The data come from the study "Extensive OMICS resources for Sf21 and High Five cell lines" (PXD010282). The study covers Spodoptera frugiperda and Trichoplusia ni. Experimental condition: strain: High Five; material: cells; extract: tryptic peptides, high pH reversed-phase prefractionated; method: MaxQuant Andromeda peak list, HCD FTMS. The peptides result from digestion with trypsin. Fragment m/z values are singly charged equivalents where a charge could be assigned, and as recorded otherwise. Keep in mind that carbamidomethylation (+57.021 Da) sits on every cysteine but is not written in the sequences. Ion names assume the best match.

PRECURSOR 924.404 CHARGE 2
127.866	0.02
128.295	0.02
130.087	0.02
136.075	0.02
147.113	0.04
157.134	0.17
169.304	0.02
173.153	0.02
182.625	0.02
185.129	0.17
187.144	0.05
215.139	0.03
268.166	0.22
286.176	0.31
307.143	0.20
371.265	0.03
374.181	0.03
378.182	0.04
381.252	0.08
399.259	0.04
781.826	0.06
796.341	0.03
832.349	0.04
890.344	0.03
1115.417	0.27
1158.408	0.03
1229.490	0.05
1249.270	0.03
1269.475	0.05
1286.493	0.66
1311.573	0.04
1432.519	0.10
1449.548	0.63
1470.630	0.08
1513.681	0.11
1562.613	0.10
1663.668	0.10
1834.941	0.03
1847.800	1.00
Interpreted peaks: 147.113 y1 | 307.143 y2 | 378.182 y3 | 1115.417 y9 | 1286.493 y11 | 1449.548 y12 | 1562.613 y13 | 781.826 y13²⁺ | 1663.668 y14 | 832.349 y14²⁺ | 185.129 b2 | 286.176 b3 | 399.259 b4 | 1470.630 b13 | 130.087 y1-NH3 | 1269.475 y11-NH3 | 1432.519 y12-NH3 | 268.166 b3-H2O | 381.252 b4-H2O | 157.134 a2 | 371.265 a4 | 1847.800 p | 187.144 internal IT-CO | 215.139 internal IT | 136.075 immonium Y
Interpretation: AITIYGNPENCTNACK with a sodium ion in place of a proton (+21.982 Da); the site is not settled
ID confidence: 90%